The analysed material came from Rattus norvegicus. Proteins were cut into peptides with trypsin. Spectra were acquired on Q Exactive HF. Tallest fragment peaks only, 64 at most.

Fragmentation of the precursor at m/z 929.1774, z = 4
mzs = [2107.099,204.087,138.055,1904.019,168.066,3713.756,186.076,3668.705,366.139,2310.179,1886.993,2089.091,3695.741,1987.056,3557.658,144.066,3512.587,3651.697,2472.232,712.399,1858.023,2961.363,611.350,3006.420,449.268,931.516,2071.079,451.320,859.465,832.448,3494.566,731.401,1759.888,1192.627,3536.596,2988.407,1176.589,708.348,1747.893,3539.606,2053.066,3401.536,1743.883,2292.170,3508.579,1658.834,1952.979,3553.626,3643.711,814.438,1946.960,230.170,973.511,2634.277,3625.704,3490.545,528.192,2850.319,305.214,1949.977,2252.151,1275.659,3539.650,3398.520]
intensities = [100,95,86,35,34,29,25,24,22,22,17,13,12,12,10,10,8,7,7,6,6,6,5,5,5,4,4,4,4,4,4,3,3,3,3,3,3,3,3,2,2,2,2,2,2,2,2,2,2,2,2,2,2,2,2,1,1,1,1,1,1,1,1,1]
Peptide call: (tmtpro)-GSPGQTVNFTC(cam)K(tmtpro), glycosylated (about 1810 Da of glycan, composition uncertain)
Reliability: 90%
Assignments: y1 451.320, y2 611.350, y3 712.399, y4 859.465, y5 973.511, b2 449.268, b5 731.401, b6 832.448, b7 931.516, b9 1192.627, b6-H2O 814.438, b10-H2O 1275.659, HexNAc fragment oxonium 138.055, HexNAc fragment oxonium 144.066, HexNAc-2H2O oxonium 168.066, HexNAc-H2O oxonium 186.076, HexNAc oxonium 204.087, HexHexNAc oxonium 366.139, Hex2HexNAc oxonium 528.192, Y0 1904.019, Y1 2107.099, Y2 2310.179, Y3 2472.232, Y4 2634.277, whole tag 305.214